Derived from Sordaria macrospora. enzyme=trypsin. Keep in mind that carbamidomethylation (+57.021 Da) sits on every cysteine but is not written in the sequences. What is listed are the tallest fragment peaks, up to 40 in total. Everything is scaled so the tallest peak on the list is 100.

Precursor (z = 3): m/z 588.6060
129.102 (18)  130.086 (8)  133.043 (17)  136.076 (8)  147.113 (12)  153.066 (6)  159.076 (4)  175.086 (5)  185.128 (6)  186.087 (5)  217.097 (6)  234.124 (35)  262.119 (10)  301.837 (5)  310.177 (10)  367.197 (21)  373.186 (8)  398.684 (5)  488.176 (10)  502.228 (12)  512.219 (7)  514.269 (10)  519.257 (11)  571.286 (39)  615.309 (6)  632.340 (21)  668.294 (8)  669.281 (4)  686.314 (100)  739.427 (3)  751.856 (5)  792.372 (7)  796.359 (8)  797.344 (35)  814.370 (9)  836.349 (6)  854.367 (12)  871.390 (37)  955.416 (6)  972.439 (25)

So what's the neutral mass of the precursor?
Mass (neutral) 1762.796 Da, computed as (m/z − 1.00728) × 3.

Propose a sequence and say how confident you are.
NFKELCTGQN(deam)GFGYK (0.99)

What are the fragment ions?
m/z 129.102: y1-18
m/z 130.086: y1-17
m/z 133.043: imm. C(cam)
m/z 136.076: imm. Y
m/z 147.113: y1
m/z 159.076: int(TG)
m/z 186.087: int(GQ)
m/z 234.124: a2
m/z 262.119: b2
m/z 310.177: y2
m/z 367.197: y3
m/z 373.186: b3-17
m/z 502.228: b4-17
m/z 514.269: y4
m/z 519.257: b4
m/z 571.286: y5
m/z 615.309: b5-17
m/z 632.340: b5
m/z 669.281: y6-17
m/z 686.314: y6
m/z 751.856: y13^2+
m/z 792.372: b6
m/z 797.344: y7-17
m/z 814.370: y7
m/z 854.367: y8-17
m/z 871.390: y8
m/z 955.416: y9-17
m/z 972.439: y9

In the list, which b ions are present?
b2, b4, b5 and b6.

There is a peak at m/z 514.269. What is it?
Peak at m/z 514.269, assigned y4: the last 4 residues (FGYK), charge 1+.

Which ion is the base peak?
m/z 686.314 corresponds to y6, i.e. the last 6 residues (NGFGYK), charge 1+.